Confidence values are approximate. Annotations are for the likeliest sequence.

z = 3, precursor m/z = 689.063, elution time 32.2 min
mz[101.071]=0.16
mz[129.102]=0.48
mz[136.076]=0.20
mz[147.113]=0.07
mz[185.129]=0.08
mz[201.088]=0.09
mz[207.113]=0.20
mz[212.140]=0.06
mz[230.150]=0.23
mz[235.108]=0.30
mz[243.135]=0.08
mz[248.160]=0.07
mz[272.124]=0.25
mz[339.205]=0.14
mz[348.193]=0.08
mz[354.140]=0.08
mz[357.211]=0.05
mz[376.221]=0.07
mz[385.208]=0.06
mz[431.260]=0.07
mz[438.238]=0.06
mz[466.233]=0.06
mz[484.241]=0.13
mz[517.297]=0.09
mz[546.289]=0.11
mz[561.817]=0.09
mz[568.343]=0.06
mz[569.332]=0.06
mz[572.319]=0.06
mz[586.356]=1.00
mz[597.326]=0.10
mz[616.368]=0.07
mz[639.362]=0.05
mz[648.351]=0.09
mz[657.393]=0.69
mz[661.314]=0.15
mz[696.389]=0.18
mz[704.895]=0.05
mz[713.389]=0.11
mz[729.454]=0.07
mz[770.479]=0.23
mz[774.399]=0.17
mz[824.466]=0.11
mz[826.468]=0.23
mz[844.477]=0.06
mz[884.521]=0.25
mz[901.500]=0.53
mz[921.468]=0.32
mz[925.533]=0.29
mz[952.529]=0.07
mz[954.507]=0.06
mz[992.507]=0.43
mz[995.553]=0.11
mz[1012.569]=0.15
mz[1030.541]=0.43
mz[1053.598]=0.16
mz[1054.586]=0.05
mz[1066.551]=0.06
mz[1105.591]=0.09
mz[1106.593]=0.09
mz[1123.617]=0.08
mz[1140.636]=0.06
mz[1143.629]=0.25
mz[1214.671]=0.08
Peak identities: y1 +K (147.11) | y2 +T (248.16) | y3 +Q (376.22) | y5 +PL (586.36) | y6 +A (657.39) | y7 +L (770.48) | y8 +N (884.52) | y10 +QQ (1140.64) | b2 +TK (230.15) | b7 (713.39) | b8 +L (826.47) | b9 +V (925.53) | b10 +Q (1053.60) | b12²⁺ +QN (648.35) | b13²⁺ +L (704.90) | y1-H2O (129.10) | y5-H2O (568.34) | y5-NH3 (569.33) | y9-NH3 (995.55) | y10-NH3 (1123.62) | y10-H2O²⁺ (561.82) | b2-H2O (212.14) | b7-H2O²⁺ (348.19) | internal-LA (185.13) | internal-PLQ (339.21) | internal-PGLTD (484.24) | internal-PGLTDL (597.33) | imm(Q) (101.07)
Matches:
- TKPGLTDLVQQNLAPLQTK [secure]
Theoretical neutral mass: 2064.1579 Da
Bonds covered: 12 of 18
Protein: Mammalian cell entry related domain protein (Celly_2603, F0R9S5)
Protein positions: 130-148
Precursor neutral mass: 2064.167 Da
Stretches of unproven order: T1-K2, P3-D7, P15-L16
Likely also present: YALEGDLVEQIK [z=2] - b2 (235.11) | y4 (517.30) | y5 (616.37) | y6 (729.45) | y7 (844.48) | y8 (901.50) | y9 (1030.54) | y10 (1143.63) | y11 (1214.67)

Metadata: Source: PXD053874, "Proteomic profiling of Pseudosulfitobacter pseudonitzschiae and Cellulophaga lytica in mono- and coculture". The study's record names Cellulophaga lytica and Pseudosulfitobacter pseudonitzschiae. Sample conditions: material: cells from agar colonies; medium: RMAR agar (1.2% agar). The proteins had been digested by trypsin. The spectra come from Orbitrap Exploris 480, and fragmentation was by HCD.